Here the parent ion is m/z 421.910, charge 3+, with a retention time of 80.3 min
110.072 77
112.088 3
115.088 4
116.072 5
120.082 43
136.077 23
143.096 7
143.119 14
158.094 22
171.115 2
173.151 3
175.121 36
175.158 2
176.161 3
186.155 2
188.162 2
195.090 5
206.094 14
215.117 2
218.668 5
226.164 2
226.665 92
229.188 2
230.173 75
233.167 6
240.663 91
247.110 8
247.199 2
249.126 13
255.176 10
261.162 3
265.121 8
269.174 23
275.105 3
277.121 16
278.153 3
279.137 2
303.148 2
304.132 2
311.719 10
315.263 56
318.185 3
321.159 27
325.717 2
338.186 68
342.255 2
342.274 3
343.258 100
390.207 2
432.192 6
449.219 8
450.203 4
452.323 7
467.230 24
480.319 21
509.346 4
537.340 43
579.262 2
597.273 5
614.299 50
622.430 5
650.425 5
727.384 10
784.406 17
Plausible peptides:
1) [+229.1629]-IHGLFEYR: firm
Mods: a TMT 6/10/11-plex tag on the N-terminus
Molecular formula: C57[13C]4H91N14[15N]O14
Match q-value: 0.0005
Stretches of unproven order: none
Labelled peaks: 110.072 [imm H]; 112.088 [imm R-NH3]; 120.082 [imm F]; 136.077 [imm Y]; 143.119 [GL-CO internal]; 158.094 [y1-NH3]; 171.115 [GL internal]; 175.121 [y1]; 195.090 [HG internal]; 230.173 [intact tag]; 233.167 [LF-CO internal]; 240.663 [b2++]; 249.126 [FE-CO internal]; 261.162 [LF internal]; 269.174 [b3++]; 277.121 [FE internal]; 315.263 [a1]; 318.185 [GLF internal]; 321.159 [y2-NH3]; 325.717 [b4++]; 338.186 [y2]; 343.258 [b1]; 390.207 [LFE internal]; 449.219 [y3-H2O]; 450.203 [y3-NH3]; 452.323 [a2]; 467.230 [y3]; 480.319 [b2]; 509.346 [a3]; 537.340 [b3]; 597.273 [y4-NH3]; 614.299 [y4]; 622.430 [a4]; 650.425 [b4]; 727.384 [y5]; 784.406 [y6]

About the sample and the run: The biological source of the sample is Desulfitobacterium hafniense DCB-2. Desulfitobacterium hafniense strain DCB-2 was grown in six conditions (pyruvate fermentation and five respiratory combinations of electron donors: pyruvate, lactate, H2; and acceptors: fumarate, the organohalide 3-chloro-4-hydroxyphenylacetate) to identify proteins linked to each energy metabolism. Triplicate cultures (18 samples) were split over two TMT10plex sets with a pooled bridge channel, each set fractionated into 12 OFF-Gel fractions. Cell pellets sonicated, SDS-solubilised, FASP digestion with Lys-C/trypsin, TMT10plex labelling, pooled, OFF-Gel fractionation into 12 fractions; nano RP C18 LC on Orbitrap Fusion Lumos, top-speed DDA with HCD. Experimental condition: strain: DCB-2; material: cells; extract: OFF-Gel peptide fraction; fraction: 09. Protease: trypsin. MS/MS on Orbitrap Fusion Lumos, fragmentation by HCD.